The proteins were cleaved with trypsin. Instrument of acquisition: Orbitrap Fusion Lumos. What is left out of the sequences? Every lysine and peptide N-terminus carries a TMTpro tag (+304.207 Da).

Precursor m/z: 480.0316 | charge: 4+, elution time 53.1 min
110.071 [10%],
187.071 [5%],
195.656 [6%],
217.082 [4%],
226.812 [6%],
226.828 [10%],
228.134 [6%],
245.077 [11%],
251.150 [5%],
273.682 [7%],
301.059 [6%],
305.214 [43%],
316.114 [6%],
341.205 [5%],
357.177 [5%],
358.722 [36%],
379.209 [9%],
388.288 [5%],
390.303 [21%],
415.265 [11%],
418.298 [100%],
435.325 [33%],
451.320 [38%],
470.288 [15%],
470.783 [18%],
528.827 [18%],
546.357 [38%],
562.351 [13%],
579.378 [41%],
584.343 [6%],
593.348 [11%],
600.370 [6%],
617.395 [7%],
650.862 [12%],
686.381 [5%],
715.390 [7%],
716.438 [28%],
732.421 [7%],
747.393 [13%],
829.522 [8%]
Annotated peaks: 451.320 = y1 | 579.378 = y2 | 716.438 = y3 | 358.722 = y3^2+ | 829.522 = y4 | 415.265 = y4^2+ | 528.827 = y6^2+ | 593.348 = y7^2+ | 650.862 = y8^2+ | 686.381 = y9^2+ | 418.298 = b1 | 546.357 = b2 | 617.395 = b3 | 732.421 = b4 | 562.351 = y2-17 | 470.783 = y5-17^2+ | 584.343 = y7-18^2+ | 600.370 = b3-17 | 715.390 = b4-17 | 390.303 = a1 | 187.071 = AD internal | 217.082 = DE-28 internal | 228.134 = VQ internal | 245.077 = DE internal | 251.150 = LH internal | 316.114 = ADE internal | 357.177 = EVQ internal | 379.209 = QLH internal | 110.071 = immonium H | 305.214 = tag ion
Plausible peptides:
* LQADEVQLHQK (0.99)
Chemical formula: C72[13C]14H143N19[15N]4O25
Theoretical neutral mass: 1916.0977 Da
Mass error: -0.2 ppm
Intensity explained: 83%
Order taken from the database: V6-Q7